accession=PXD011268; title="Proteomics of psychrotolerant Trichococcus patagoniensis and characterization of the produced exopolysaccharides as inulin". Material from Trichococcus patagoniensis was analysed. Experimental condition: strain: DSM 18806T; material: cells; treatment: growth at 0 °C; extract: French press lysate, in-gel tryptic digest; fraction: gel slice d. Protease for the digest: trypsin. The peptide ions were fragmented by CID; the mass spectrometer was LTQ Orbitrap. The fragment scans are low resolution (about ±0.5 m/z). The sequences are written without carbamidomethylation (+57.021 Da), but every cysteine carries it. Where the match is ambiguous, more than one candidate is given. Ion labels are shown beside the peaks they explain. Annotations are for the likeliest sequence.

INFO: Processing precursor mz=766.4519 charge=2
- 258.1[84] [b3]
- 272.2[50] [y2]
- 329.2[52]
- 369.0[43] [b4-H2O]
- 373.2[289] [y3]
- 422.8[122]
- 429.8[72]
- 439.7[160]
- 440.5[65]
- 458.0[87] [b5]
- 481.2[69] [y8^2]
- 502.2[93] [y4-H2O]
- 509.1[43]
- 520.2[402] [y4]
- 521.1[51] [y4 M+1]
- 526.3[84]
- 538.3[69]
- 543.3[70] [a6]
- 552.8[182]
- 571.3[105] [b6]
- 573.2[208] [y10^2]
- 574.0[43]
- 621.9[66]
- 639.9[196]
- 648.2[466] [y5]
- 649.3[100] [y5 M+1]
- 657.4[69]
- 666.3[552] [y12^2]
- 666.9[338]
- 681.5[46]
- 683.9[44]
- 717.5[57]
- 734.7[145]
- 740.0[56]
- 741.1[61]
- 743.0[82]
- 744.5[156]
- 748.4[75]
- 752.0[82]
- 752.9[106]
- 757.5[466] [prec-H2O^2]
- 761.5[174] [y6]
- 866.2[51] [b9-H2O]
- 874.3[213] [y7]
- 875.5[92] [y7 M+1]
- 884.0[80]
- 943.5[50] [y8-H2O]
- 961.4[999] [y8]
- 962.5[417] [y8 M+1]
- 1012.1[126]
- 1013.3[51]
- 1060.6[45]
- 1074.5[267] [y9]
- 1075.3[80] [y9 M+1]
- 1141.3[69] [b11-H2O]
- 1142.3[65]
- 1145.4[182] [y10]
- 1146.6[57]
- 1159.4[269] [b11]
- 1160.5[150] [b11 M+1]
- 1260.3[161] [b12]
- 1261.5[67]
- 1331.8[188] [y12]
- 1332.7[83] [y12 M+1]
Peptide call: SIGEAISILKFTPR
Estimated confidence: very high
Alternative assignments: none in contention
Modifications: none; Chemical formula: C70H118N18O20; Calculated mass: 1530.8770 Da; Cleavages seen: 11 of 13; Taxon: Trichococcus patagoniensis; Observed mass: 1530.889 Da